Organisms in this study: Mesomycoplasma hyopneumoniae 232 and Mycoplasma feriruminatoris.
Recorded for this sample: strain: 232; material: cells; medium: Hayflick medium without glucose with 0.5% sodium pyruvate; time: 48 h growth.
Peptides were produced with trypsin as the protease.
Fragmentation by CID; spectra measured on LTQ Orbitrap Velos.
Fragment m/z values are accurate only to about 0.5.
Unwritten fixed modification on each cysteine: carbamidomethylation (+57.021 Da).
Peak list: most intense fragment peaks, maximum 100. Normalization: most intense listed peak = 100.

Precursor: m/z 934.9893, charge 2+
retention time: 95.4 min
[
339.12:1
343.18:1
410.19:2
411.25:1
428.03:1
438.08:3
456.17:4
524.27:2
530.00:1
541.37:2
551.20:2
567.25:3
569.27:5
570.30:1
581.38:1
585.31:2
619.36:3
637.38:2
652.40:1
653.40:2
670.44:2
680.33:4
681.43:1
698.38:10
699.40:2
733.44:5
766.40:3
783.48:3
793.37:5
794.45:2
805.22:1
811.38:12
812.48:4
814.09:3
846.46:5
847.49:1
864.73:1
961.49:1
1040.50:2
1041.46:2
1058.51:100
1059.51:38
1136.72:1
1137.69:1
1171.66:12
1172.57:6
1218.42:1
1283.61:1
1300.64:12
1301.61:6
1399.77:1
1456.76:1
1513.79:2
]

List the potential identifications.
LEIGGVEIPDLNTQAGSR (99%)

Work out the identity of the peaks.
{"1058.51": "y10", "1059.51": "y10+i", "811.38": "b8", "1171.66": "y11", "1300.64": "y12", "698.38": "b7", "1301.61": "y12+i", "1172.57": "y11+i", "846.46": "y8", "733.44": "y7", "793.37": "b8-H2O", "569.27": "b6", "680.33": "b7-H2O", "812.48": "b8+i", "783.48": "a8", "814.09": "y16²⁺", "619.36": "y6", "1041.46": "y10-NH3", "699.40": "b7+i", "541.37": "a6", "570.30": "b6+i", "847.49": "y8+i", "681.43": "b7-H2O+i"}